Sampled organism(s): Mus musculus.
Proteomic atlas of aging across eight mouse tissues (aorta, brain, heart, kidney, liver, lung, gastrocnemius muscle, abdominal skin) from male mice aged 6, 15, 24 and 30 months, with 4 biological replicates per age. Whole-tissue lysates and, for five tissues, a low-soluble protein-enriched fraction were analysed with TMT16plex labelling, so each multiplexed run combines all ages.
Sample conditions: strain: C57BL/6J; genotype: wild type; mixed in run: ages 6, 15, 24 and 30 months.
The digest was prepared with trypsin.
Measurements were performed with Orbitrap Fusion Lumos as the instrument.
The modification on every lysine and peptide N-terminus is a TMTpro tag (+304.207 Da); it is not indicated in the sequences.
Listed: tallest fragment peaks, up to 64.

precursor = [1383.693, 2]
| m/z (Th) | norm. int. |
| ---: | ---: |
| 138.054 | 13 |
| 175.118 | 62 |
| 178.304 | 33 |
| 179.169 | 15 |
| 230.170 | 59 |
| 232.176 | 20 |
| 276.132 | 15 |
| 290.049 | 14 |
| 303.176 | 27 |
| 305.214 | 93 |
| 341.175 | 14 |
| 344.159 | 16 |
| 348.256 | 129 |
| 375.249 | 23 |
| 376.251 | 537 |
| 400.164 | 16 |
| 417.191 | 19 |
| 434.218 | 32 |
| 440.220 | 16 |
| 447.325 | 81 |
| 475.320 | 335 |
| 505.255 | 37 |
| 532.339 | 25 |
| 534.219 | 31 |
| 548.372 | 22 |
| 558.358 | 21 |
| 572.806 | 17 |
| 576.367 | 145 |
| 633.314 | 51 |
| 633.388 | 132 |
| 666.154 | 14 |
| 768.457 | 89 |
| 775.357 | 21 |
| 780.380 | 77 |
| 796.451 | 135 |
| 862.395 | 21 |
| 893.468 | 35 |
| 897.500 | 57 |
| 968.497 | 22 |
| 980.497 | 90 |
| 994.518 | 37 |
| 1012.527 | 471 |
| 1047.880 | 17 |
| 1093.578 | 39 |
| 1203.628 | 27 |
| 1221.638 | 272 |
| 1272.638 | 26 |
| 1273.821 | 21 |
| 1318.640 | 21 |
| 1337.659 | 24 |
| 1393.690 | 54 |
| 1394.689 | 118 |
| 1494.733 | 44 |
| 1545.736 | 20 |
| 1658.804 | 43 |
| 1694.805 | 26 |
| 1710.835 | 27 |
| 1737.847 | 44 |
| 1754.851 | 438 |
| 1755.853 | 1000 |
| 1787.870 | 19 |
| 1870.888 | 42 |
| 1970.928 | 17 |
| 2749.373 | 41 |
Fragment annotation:
| m/z | ion |
|---|---|
| 175.118 | y1 +R |
| 303.176 | y2 +Q |
| 434.218 | y3 +M |
| 505.255 | y4 +A |
| 633.314 | y5 +Q |
| 780.380 | y6 +F |
| 893.468 | y7 +L |
| 980.497 | y8 +S |
| 1093.578 | y9 +I |
| 1221.638 | y10 +Q |
| 1393.690 | y12 +GD |
| 1494.733 | y13 +T |
| 1754.851 | y15 +PY |
| 1970.928 | y17 +TD |
| 376.251 | b1 +A |
| 475.320 | b2 +V |
| 576.367 | b3 +T |
| 633.388 | b4 +G |
| 796.451 | b5 +Y |
| 897.500 | b6 +T |
| 1012.527 | b7 +D |
| 1272.638 | b9 +PY |
| 1545.736 | b12 +TGD |
| 417.191 | y3-NH3 |
| 1203.628 | y10-H2O |
| 558.358 | b3-H2O |
| 994.518 | b7-H2O |
| 348.256 | a1 |
| 447.325 | a2 |
| 548.372 | a3 |
| 768.457 | a5 |
| 276.132 | FQ internal |
| 534.219 | PYTGD internal |
| 305.214 | tag ion |
Likeliest peptide: AVTGYTDPYTGDQISLFQAMQR
Reliability: near certain, 99%
Theoretical neutral mass: 2765.3655 Da | Explained intensity: 67% | Source protein: Epiplakin (Eppk1, Q8R0W0) | Organism: Mus musculus | Observed mass: 2765.371 Da | Stretches of unproven order: P8-Y9, G11-D12